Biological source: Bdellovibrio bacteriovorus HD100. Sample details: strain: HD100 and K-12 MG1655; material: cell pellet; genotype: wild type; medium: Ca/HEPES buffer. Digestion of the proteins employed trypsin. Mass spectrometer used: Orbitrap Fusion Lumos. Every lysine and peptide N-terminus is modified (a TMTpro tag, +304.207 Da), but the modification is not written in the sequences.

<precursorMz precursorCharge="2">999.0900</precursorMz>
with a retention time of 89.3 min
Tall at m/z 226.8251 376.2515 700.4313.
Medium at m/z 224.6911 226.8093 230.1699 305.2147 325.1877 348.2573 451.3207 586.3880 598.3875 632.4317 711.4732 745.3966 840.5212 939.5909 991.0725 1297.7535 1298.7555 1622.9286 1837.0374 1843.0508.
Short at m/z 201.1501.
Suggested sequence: APLNPNFVELFK - 99%
Mods: only the fixed ones
Theoretical neutral mass: 1996.1643 Da
Mass error: +0.6 ppm
Intensity explained: 50%
Bonds covered: 8 of 11
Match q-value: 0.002
Source protein: Uncharacterized protein (Bd1668, Q6MMG3)
Protein positions: 238-249
Species: Bdellovibrio bacteriovorus
Neutral mass: 1996.165 Da
Fragment assignments:
- b1, 376.2515
- b4, 700.4313
- y1, 451.3207
- y2, 598.3875
- y3, 711.4732
- a1, 348.2573
- y4, 840.5212
- whole tag, 305.2147
- y8, 1297.7535
- y5, 939.5909
- b3, 586.3880
- internal PLN, 325.1877